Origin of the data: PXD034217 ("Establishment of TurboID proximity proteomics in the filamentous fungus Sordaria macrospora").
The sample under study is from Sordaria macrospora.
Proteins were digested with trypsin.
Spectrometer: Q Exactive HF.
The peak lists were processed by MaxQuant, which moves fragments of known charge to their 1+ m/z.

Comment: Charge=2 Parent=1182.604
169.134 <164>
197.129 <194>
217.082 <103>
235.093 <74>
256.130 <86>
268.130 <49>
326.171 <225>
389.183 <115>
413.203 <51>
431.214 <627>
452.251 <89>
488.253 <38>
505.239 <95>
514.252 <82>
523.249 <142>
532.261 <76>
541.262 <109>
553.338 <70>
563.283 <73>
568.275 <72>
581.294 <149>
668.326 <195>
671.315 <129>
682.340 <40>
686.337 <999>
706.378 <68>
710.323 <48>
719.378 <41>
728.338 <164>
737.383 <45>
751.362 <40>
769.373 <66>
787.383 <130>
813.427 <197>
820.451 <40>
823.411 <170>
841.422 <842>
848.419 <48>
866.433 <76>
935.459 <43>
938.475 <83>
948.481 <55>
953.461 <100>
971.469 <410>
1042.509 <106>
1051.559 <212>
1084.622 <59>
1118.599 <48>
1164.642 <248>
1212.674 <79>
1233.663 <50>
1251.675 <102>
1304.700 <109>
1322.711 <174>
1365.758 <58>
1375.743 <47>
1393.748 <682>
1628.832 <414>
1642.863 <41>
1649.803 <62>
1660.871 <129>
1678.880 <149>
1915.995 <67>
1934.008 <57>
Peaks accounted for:
- int PV-CO, 169.134
- int PV, 197.129
- y(2)-H2O, 217.082
- y(2), 235.093
- int APS, 256.130
- int PVE, 326.171
- y(4)-H2O, 413.203
- y(4), 431.214
- int PGTPV, 452.251
- y(5)-H2O, 514.252
- y(5), 532.261
- int PSTPGT, 541.262
- int PILSAA, 553.338
- int PGTPVE, 581.294
- y(7)-H2O, 668.326
- b(6), 671.315
- y(7), 686.337
- b(7)-H2O, 710.323
- b(7), 728.338
- y(8)-H2O, 769.373
- y(8), 787.383
- a(8), 813.427
- b(8)-H2O, 823.411
- b(8), 841.422
- b(9), 938.475
- y(10)-H2O, 953.461
- y(10), 971.469
- y(11), 1042.509
- b(10), 1051.559
- b(11), 1164.642
- b(12)-H2O, 1233.663
- b(12), 1251.675
- b(13)-H2O, 1304.700
- b(13), 1322.711
- a(14), 1365.758
- b(14)-H2O, 1375.743
- b(14), 1393.748
- b(17)-H2O, 1660.871
- b(17), 1678.880
- b(20)-H2O, 1915.995
- b(20), 1934.008
Plausible peptides:
1. LGHSEFGLPILSAAPSTPGTPVES (0.99)
Mods: none | Calculated monoisotopic mass: 2363.2009 Da | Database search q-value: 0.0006 | Observed mass: 2363.193 Da | Cleavage: one end was not made by the enzyme